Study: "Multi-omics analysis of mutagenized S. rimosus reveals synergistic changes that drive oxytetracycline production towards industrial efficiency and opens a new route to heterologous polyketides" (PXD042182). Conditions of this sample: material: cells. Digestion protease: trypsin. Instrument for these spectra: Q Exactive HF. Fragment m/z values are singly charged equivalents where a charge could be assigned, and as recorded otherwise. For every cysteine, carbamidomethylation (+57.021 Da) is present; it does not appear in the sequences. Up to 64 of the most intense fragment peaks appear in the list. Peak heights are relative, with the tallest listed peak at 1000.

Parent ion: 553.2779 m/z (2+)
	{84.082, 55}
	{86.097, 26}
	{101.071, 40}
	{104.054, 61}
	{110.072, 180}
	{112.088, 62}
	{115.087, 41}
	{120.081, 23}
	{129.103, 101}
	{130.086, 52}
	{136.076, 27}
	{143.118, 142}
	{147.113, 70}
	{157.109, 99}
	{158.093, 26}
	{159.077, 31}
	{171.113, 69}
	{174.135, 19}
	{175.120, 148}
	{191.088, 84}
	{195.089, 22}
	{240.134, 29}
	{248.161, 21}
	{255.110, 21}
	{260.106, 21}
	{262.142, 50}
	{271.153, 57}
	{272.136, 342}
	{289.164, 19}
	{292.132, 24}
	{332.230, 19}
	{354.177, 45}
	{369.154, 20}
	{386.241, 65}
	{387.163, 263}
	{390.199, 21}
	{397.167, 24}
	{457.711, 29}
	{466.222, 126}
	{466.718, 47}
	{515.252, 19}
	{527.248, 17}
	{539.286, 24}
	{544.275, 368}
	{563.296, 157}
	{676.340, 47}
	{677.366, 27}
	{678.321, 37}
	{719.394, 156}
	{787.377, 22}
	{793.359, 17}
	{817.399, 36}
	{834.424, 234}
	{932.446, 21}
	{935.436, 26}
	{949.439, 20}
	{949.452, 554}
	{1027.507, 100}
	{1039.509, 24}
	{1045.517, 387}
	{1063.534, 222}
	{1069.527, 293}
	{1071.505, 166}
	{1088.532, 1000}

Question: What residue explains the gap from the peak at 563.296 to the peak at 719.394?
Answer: A gap of 156.098 fits arginine (R), residue mass 156.101.

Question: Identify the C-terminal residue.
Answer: Arginine [R].

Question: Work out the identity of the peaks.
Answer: 175.12 y1, 563.30 y5, 719.39 y6, 834.42 y7, 949.45 y8, 272.14 b2, 387.16 b3, 466.22 b8++, 157.11 y1-H2O, 158.09 y1-NH3, 817.40 y7-NH3, 466.72 y8-NH3++, 255.11 b2-NH3, 369.15 b3-H2O, 457.71 b8-NH3++, 544.28 p-H2O++, 292.13 internal GFS, 112.09 imm. R-NH3, 120.08 imm. F

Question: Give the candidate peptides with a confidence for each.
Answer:
1. RDDRPGFSR, probability 0.99

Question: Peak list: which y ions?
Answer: y1, y5, y6, y7 and y8.